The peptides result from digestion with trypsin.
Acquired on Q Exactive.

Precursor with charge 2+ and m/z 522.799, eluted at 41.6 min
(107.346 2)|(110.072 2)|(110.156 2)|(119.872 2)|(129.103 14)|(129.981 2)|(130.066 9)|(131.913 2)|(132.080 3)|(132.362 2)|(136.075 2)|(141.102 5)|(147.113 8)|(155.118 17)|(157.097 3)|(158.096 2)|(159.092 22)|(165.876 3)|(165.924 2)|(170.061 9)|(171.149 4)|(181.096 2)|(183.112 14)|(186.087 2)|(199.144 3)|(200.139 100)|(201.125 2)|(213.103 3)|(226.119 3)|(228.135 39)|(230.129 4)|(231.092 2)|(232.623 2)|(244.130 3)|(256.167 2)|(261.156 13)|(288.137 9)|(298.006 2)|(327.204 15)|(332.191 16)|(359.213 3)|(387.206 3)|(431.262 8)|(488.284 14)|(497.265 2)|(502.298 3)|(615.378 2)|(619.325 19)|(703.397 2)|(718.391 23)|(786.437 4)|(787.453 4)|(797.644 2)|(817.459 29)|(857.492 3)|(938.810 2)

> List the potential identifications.
NIVVMGVANK (prob. 0.99)

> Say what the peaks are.
147.113 is y1 | 261.156 is y2 | 332.191 is y3 | 431.262 is y4 | 488.284 is y5 | 619.325 is y6 | 718.391 is y7 | 817.459 is y8 | 228.135 is b2 | 327.204 is b3 | 129.103 is y1-18 | 244.130 is y2-17 | 200.139 is a2 | 157.097 is int. GV | 171.149 is int. VV-28 | 186.087 is int. AN | 199.144 is int. VV | 288.137 is int. VMG | 387.206 is int. VVMG

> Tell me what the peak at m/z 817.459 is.
m/z 817.459 is assigned as y8, that is, the last 8 residues (VVMGVANK), charge 1+.

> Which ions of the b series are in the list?
b2 and b3.

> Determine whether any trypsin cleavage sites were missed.
None present.